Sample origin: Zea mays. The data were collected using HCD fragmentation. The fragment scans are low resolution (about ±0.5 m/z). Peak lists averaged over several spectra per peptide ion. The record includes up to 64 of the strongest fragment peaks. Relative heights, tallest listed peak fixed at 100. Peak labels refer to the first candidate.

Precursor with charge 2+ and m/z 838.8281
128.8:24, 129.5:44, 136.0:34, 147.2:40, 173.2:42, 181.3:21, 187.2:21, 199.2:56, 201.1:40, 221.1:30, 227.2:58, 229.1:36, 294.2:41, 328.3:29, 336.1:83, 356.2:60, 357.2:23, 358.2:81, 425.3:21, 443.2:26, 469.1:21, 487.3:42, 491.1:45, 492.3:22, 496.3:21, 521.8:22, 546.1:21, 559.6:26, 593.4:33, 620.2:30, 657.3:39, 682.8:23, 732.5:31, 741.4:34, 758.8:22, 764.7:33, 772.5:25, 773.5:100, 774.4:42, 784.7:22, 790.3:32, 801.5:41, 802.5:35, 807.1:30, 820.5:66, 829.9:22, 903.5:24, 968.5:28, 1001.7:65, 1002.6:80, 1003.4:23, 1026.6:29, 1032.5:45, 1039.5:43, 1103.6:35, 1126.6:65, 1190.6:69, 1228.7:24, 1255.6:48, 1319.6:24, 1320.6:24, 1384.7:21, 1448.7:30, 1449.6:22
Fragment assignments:
147.2  y(1)
201.1  a(2)
229.1  b(2)
294.2  y(2)
358.2  b(3)
443.2  y(7)-18(2+)
469.1  b(4)-18
487.3  b(4)
657.3  y(5)
772.5  y(6)
773.5  y(13)(2+)
829.9  precursor-18(2+)
903.5  y(7)
1032.5  y(8)
1103.6  y(9)
1190.6  y(10)
1319.6  y(11)
1320.6  y(11) iso1
1448.7  y(12)
1449.6  y(12) iso1
Top hit: MPEESAEMDM(ox)SEFK
Posterior probability: 0.99
Competing matches: nothing close
Modified residues: oxidation on M10
Theoretical neutral mass: 1675.6416 Da
Explained intensity: 33%